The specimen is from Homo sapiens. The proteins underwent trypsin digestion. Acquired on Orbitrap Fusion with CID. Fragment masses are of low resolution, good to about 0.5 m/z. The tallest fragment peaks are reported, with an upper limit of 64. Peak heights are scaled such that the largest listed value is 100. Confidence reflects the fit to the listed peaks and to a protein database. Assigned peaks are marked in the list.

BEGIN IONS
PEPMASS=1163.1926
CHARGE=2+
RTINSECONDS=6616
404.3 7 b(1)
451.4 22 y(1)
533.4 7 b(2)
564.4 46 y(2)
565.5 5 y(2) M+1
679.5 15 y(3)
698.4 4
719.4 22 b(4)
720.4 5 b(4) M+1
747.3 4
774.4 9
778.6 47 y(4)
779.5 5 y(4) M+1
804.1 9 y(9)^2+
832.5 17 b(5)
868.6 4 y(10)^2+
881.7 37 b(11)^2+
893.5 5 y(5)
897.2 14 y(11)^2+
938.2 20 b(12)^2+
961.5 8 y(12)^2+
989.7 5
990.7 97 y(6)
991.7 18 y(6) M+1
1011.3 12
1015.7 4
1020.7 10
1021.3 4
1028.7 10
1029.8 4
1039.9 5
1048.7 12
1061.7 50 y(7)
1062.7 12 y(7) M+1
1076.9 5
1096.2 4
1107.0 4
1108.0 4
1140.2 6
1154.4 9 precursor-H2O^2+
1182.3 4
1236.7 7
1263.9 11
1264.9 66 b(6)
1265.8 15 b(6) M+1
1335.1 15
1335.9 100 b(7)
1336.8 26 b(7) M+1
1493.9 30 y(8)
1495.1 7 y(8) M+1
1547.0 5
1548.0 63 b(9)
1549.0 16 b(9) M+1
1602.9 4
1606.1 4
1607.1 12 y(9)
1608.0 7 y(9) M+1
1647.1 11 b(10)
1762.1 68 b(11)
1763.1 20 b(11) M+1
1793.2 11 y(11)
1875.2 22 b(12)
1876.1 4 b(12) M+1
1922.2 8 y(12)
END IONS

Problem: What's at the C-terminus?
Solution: Lysine [K].

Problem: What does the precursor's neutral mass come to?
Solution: The neutral mass is 2324.371 Da, from (m/z − 1.00728) × 2.

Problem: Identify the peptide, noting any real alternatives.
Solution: {"[+304.2071]-VEGEIK[+304.2071]APDVDIK[+304.2071]": "confident, 99%"}

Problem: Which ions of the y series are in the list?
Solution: y1, y2, y3, y4, y5, y6, y7, y8, y9, y10, y11 and y12.